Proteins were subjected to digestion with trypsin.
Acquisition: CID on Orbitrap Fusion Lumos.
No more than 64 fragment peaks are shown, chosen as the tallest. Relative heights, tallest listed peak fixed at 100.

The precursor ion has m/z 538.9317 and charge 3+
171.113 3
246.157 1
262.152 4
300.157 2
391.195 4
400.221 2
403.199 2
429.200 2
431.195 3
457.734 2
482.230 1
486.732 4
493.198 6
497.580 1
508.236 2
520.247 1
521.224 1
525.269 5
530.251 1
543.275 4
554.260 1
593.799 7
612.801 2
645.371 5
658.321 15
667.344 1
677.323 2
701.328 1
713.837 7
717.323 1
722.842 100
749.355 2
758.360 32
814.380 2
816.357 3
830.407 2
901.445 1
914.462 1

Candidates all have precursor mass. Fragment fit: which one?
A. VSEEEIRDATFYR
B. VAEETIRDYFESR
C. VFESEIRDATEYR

(B)
Counting the matched b and y ions gives 1 for A, 19 for B and 1 for C.

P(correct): 99%
Peak annotations: 171.113: b2, 262.152: y2, 300.157: b3, 391.195: y3, 400.221: b7²⁺, 429.200: b4, 457.734: b8²⁺, 482.230: y11³⁺, 486.732: y7²⁺, 530.251: b5, 543.275: y8²⁺, 593.799: y9²⁺, 612.801: b10²⁺, 658.321: y10²⁺, 677.323: b11²⁺, 701.328: y5, 713.837: y11-H2O²⁺, 722.842: y11²⁺, 749.355: y12-H2O²⁺, 758.360: y12²⁺, 816.357: y6, 914.462: b8